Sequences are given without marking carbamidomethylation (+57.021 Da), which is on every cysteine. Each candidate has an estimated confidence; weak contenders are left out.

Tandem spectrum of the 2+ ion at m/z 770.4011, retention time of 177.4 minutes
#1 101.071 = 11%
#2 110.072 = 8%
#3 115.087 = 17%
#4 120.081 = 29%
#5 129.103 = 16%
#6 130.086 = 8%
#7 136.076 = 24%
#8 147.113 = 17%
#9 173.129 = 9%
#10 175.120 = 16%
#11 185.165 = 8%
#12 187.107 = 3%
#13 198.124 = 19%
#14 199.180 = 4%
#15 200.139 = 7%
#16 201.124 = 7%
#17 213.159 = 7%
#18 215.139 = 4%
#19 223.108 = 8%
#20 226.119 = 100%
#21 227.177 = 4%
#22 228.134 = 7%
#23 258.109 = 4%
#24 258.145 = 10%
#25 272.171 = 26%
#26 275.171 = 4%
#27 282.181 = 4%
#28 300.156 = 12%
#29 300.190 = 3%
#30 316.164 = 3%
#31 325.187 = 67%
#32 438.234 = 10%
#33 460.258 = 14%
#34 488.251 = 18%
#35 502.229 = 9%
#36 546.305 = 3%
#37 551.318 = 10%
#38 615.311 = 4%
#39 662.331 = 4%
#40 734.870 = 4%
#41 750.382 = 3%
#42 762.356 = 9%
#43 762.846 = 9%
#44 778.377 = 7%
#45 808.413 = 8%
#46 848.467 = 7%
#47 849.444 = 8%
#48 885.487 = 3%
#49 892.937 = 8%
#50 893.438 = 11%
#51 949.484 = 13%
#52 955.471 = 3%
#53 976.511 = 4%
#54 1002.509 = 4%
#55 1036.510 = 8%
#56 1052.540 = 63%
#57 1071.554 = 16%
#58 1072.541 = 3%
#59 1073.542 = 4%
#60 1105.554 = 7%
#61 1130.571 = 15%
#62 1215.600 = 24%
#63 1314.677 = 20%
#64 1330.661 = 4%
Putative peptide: PQVYPFAADLYQK
P(correct): 99%
PTMs: none
Bond coverage: 8 of 12
From protein: Ras GTPase-activating-like protein IQGAP1 (IQGAP1, P46940)
Residues: 419-431
Organism: Homo sapiens
Neutral mass: 1538.788 Da
Order not shown by the fragments: P1-Q2, P5-F6, A7-D9
Peak identities: 101.071 = immonium Q, 120.081 = immonium F, 129.103 = y_1-H2O, 130.086 = y_1-NH3, 136.076 = immonium Y, 147.113 = y_1, 198.124 = a_2, 200.139 = QV-CO internal, 226.119 = b_2, 228.134 = QV internal, 258.109 = AAD internal, 258.145 = y_2-NH3, 275.171 = y_2, 300.156 = ADL internal, 316.164 = PFA internal, 325.187 = b_3, 438.234 = y_3, 460.258 = a_4, 488.251 = b_4, 502.229 = PFAAD internal, 551.318 = y_4, 615.311 = PFAADL internal, 808.413 = y_7, 1052.540 = y_9, 1215.600 = y_10, 1314.677 = y_11

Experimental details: This sample is of Homo sapiens origin. Experimental condition: material: cell line; strain: IOSE7675. The fragmentation method was HCD.